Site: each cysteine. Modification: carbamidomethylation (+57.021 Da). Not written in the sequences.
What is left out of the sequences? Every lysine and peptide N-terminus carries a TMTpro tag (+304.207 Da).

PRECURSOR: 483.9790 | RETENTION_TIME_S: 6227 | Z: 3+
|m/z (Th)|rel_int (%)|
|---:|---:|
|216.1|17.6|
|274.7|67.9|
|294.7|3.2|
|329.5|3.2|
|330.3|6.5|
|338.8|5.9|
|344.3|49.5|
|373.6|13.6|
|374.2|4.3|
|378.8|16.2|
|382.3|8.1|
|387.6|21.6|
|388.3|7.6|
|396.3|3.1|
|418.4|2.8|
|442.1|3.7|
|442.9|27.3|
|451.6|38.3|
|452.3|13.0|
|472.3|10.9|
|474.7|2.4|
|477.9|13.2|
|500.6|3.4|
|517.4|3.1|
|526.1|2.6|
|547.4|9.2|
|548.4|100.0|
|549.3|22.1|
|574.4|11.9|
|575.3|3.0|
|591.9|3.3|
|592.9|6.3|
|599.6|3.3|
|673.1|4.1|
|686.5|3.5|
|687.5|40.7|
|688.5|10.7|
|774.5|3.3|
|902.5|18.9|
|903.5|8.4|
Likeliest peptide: LVGISQPK, confident, 99%
Calculated monoisotopic mass: 1448.9212 Da; Bond coverage: 6 of 7; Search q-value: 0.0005
Ion assignments: 548.4 y2, 274.7 y2++, 338.8 y3++, 382.3 y4++, 418.4 b1, 517.4 b2, 574.4 b3, 687.5 b4, 344.3 b4++, 774.5 b5, 387.6 b5++, 902.5 b6, 451.6 b6++, 378.8 b5-H2O++, 442.9 b6-H2O++, 477.9 prec-H2O+++, 549.3 y2 M+1, 575.3 b3 M+1, 688.5 b4 M+1, 903.5 b6 M+1

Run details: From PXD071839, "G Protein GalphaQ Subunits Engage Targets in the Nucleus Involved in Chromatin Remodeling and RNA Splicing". Organism: Homo sapiens. Proximity labeling screen to identify signaling partners of the G protein alpha subunit Galphaq in HEK293A cells using TurboID fused to wild-type or constitutively active (Q209L) Galphaq, with a plasma membrane-targeted TurboID-CaaX as a non-specific control, each in triplicate. Biotinylated proteins were captured by streptavidin and quantified by TMT10plex multiplexed LC-MS/MS. Recorded for this sample: strain: HEK293A; material: cells; extract: streptavidin pulldown of biotinylated proteins; multiplexed conditions: Galphaq(Q209L)-TurboID, Galphaq(wild type)-TurboID, TurboID-CaaX control. Digestion was done with trypsin. The instrument was Orbitrap Fusion, and the fragmentation method was CID. Fragment m/z values are accurate only to about 0.5.